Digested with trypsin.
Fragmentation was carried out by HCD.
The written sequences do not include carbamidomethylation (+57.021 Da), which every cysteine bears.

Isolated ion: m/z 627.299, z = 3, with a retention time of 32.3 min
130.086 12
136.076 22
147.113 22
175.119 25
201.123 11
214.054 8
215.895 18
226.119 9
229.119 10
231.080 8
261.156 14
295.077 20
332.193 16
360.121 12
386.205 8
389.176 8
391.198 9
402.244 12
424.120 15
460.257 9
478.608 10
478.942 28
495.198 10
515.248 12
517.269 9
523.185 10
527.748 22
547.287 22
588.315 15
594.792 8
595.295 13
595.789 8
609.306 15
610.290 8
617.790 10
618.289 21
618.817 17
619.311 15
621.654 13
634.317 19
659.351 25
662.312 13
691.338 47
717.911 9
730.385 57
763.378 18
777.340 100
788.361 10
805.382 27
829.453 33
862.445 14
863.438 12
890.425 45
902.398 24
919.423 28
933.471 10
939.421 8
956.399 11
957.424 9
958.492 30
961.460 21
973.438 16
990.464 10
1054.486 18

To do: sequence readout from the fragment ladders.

The precursor sits at m/z 627.299 with charge 3+, so the neutral mass is 1878.875 Da.

Starting from water plus a proton (19.018), the y series reads from the C-terminus:
y1 147.113: +128.095 = K
y2 261.156: +114.043 = N
y3 332.193: +71.037 = A
y4 460.257: +128.064 = Q
y5 547.287: +87.030 = S
y6 634.317: +87.030 = S
y7 691.338: +57.021 = G
y8 805.382: +114.044 = N
y9 919.423: +114.041 = N
y10 990.464: +71.041 = A
Going from the last y ion to the whole peptide (MH+): 889.42 = a gap (residues unknown)

b ladder (N-terminus first), start = proton (1.007):
b? 386.205: +385.198 = a gap (residues unknown)
b? 515.248: +129.043 = E
b? 662.312: +147.064 = F
b? 777.340: +115.028 = D
b? 890.425: +113.085 = L/I
b? 961.460: +71.035 = A

Putting the steps together: <gap 385.198>EFDLANNGSSQANK. This is not a full sequence. Any L could be I.

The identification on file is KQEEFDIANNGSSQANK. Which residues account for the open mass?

385.198 = KQE (calculated 385.196)
Whole peptide: calculated 1878.871 Da, measured 1878.875.

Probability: 99%
Peaks accounted for: 147.113 y1 +K, 261.156 y2 +N, 332.193 y3 +A, 460.257 y4 +Q, 547.287 y5 +S, 634.317 y6 +S, 691.338 y7 +G, 805.382 y8 +N, 919.423 y9 +N, 990.464 y10 +A, 386.205 b3 +KQE, 515.248 b4 +E, 662.312 b5 +F, 777.340 b6 +D, 389.176 b6++, 890.425 b7 +I, 961.460 b8 +A, 130.086 y1-NH3, 788.361 y8-NH3, 902.398 y9-NH3, 973.438 y10-NH3, 933.471 a8, 201.123 DI-CO internal, 229.119 DI internal
Likely interfering peptide: M[Oxidation]M[Oxidation]EVAAADVQR [z=2] - 175.119 y1, 295.077 b2, 402.244 y3, 424.120 b3, 588.315 y5, 659.351 y6, 730.385 y7, 829.453 y8, 958.492 y9